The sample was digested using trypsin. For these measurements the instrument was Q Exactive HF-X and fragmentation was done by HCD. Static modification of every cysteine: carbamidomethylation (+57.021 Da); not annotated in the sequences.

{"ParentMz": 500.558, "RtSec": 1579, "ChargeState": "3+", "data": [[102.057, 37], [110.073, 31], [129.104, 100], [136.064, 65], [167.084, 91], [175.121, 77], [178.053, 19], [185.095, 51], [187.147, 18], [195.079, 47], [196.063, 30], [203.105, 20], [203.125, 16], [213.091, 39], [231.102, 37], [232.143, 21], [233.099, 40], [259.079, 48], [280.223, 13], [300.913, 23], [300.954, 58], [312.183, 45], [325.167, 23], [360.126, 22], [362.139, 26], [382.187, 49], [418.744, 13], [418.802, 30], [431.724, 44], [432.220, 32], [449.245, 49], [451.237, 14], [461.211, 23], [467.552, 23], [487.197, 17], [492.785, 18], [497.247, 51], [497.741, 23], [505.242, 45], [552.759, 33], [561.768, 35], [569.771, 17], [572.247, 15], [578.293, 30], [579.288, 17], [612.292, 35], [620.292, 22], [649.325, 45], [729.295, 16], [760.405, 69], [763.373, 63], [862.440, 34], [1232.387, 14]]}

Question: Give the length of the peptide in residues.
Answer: 12 amino acid residues.

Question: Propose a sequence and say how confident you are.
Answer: EM(+15.99)TEMVNAEHHR, probability 99%

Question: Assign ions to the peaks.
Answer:
mz,ion
175.121,y1
312.183,y2
449.245,y3
578.293,y4
649.325,y5
325.167,y5++
763.373,y6
382.187,y6++
862.440,y7
431.724,y7++
497.247,y8++
561.768,y9++
612.292,y10++
432.220,y3-NH3
552.759,y9-H2O++
213.091,b2-CH4SO
259.079,b2-H2O
360.126,b3-H2O
102.057,a1
461.211,internal TEMV
110.073,imm(H)

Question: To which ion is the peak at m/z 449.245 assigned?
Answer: m/z 449.245 corresponds to y3, i.e. the last 3 residues (HHR), charge 1+.

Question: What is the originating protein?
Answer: DAK2 domain-containing protein (MX635_04360, A0AAW8R741, Carnobacterium divergens), residues 219 to 230; the same sequence is also encoded elsewhere (other genes: 1).

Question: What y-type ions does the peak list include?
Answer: y1, y2, y3, y4, y5, y6, y7, y8, y9 and y10.

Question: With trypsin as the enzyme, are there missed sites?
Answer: None present.